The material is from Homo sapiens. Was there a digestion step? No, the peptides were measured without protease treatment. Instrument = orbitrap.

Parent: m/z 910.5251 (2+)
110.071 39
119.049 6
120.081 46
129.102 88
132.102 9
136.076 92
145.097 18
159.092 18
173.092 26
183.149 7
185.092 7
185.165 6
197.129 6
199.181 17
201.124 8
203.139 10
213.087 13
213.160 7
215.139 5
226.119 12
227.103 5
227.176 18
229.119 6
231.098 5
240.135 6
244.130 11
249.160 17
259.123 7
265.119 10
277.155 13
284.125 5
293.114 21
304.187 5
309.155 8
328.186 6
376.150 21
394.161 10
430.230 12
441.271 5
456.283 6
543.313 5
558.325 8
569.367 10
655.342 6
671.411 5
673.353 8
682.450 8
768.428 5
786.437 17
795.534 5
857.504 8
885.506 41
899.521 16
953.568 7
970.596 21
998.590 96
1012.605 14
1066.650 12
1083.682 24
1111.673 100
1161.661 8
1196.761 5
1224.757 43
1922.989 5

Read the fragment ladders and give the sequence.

Precursor neutral mass is 1819.036 Da (m/z 910.5251, charge state 2+).

Here is the y series, read from the C-terminus and starting from water plus a proton (19.018):
y1 132.102: +113.084 = L/I
y2 203.139: +71.037 = A
y3 304.187: +101.048 = T
Subtract the last y ion from the whole peptide (MH+): 1515.86 = residues not identified by this step

Beginning at a proton (1.007), read the b ions from the N-terminus:
b2 244.130: +243.123 = a gap that may be D + K, or R + S (this step gives no order)
b4 430.230: +186.100 = a gap that may be S + V (this step gives no order)
b5 558.325: +128.095 = K
b6 673.353: +115.028 = D
b7 786.437: +113.084 = L/I
b8 885.506: +99.069 = V
b9 998.590: +113.084 = L/I
b10 1111.673: +113.083 = L/I
b11 1224.757: +113.084 = L/I

Between the cleavages of b 1224.757 and y 304.187, by the precursor mass: 292.11 = a gap that may be E + Y (this step gives no order)

Result: <243.123><186.100>KDLVLLL<292.11>TAL, incomplete where a mass is shown. Read L as L or I.

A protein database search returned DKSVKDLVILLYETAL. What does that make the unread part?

DK weighs 243.122, for the gap of 243.123.
SV weighs 186.100, for the gap of 186.100.
YE weighs 292.106, for the gap of 292.11.
The peptide's calculated mass is 1819.034 Da.

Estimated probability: 98%
Assigned peaks: 132.102 = y1; 136.076 = imm Y; 145.097 = int(TA-CO); 173.092 = int(TA); 185.165 = int(LV-CO); 199.181 = int(IL-CO); 201.124 = int(DL-CO); 203.139 = y2; 213.087 = int(ET-H2O); 213.160 = int(LV); 226.119 = b2-H2O; 227.103 = b2-NH3; 227.176 = int(IL); 229.119 = int(DL); 231.098 = int(ET); 244.130 = b2; 249.160 = int(LY-CO); 265.119 = int(YE-CO); 277.155 = int(LY); 293.114 = int(YE); 304.187 = y3; 328.186 = int(DLV); 376.150 = int(YET-H2O); 394.161 = int(YET); 430.230 = b4; 441.271 = int(DLVI); 456.283 = int(VKDL); 558.325 = b5; 655.342 = b6-H2O; 673.353 = b6; 768.428 = b7-H2O; 786.437 = b7; 885.506 = b8; 970.596 = a9; 998.590 = b9; 1083.682 = a10; 1111.673 = b10; 1196.761 = a11; 1224.757 = b11